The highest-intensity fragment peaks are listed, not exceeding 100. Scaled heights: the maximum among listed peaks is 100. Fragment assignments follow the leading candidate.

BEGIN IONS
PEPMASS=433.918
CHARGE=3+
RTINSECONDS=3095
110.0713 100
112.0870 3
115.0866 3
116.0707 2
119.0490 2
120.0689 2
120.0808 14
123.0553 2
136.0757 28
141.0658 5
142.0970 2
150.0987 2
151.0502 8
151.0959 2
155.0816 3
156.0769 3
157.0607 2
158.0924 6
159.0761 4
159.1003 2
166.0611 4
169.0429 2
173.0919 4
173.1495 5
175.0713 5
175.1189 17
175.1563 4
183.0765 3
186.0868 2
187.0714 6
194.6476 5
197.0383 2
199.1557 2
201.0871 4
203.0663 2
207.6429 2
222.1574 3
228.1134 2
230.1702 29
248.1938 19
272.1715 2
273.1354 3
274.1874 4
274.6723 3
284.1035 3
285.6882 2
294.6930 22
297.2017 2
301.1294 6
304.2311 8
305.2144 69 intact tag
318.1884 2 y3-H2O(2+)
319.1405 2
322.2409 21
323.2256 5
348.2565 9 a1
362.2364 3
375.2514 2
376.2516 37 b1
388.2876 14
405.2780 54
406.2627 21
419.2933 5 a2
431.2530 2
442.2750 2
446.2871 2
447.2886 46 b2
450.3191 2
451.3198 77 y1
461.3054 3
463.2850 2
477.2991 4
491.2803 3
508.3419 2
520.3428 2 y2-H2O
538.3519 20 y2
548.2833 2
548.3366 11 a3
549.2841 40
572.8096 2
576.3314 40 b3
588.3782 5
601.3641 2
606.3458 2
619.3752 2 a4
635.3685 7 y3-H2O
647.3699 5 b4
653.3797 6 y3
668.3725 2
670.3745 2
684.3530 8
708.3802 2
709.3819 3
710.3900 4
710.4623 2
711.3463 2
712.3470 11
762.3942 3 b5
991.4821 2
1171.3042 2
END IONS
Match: [+304.2071]-AAEADSK[+304.2071] - 0.98
Mods: a TMTpro tag on the N-terminus and a TMTpro tag on K7
Molecular formula: C43[13C]14H96N10[15N]4O19
Theoretical neutral mass: 1298.7327 Da
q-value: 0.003
Source protein: Metastasis-associated protein MTA2 (MTA2, O94776)
Position in protein: 324-330

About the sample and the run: The sample originates from Homo sapiens. The proteins were cleaved with trypsin. Tandem mass spectra were obtained on Orbitrap Exploris 480 by means of HCD fragmentation.